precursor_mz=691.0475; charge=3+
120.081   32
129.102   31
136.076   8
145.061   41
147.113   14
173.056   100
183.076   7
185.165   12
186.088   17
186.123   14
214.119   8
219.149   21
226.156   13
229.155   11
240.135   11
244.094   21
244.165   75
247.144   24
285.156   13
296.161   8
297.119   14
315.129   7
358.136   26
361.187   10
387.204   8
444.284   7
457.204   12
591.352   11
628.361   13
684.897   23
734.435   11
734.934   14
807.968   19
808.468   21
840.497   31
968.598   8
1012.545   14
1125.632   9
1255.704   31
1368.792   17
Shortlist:
1. ESNVFVIGQEKPWISLPK, good
PTMs: none
Intensity explained: 32%
Cleavages seen: 5 of 17
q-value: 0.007
Protein match: 40S ribosomal protein S4 (RPS4, A0ABP0DW86)
Residues: 222-239
Precursor neutral mass: 2070.121 Da
Residues the ladder does not order: E1-E10, P12-I14, S15-L16
Explained peaks: immonium F 120.081 | y1-H2O 129.102 | y1 147.113 | y2-H2O 226.156 | y2 244.165 | GQE-H2O internal 297.119 | GQE internal 315.129 | NVF internal 361.187 | WIS internal 387.204 | y4 444.284 | y7 840.497 | y8 968.598

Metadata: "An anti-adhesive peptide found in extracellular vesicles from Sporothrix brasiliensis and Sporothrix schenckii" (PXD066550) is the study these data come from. Organism(s): Sporothrix sp. Digest: trypsin. Mass spectrometer: Orbitrap Exploris 480. Fragmentation method: HCD.